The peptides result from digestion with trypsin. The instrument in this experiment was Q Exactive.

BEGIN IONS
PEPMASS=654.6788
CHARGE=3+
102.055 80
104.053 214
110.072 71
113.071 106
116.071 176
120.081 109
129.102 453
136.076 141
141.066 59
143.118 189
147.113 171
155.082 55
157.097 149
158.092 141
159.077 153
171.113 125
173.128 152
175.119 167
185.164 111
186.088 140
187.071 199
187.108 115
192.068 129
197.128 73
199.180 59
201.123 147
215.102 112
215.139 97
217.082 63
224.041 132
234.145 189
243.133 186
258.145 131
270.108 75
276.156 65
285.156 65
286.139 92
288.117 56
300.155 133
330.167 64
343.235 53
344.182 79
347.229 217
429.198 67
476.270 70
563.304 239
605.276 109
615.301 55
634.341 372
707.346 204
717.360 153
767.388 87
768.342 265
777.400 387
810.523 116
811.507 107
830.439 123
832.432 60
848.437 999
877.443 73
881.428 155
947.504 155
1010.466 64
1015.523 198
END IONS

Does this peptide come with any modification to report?
Yes, the peptide has methylation on E12.

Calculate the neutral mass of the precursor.
1961.015 Da; that is (m/z − 1.00728) times 3.

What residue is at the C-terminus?
The residue is lysine (K).

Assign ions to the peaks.
147.11,y(1)
234.15,y(2)
347.23,y(3)
476.27,y(4)
563.30,y(5)
634.34,y(6)
777.40,y(7)
848.44,y(8)
947.50,y(9)
717.36,b(6)
830.44,b(7)
1015.52,b(9)
129.10,y(1)-H2O
270.11,internal ASE-H2O
285.16,internal NAV
286.14,internal AE[Methyl]A
288.12,internal ASE
330.17,internal SEL
344.18,internal TEL
102.06,immonium E
104.05,immonium M

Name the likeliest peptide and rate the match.
MNKTELINAVAE[Methyl]ASELSK
ID confidence: 0.90

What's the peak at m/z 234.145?
The ion at m/z 234.145 is y(2), corresponding to the last 2 residues (SK), charge 1+.

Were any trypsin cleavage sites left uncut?
1 altogether: after K3.

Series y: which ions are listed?
y1, y2, y3, y4, y5, y6, y7, y8 and y9.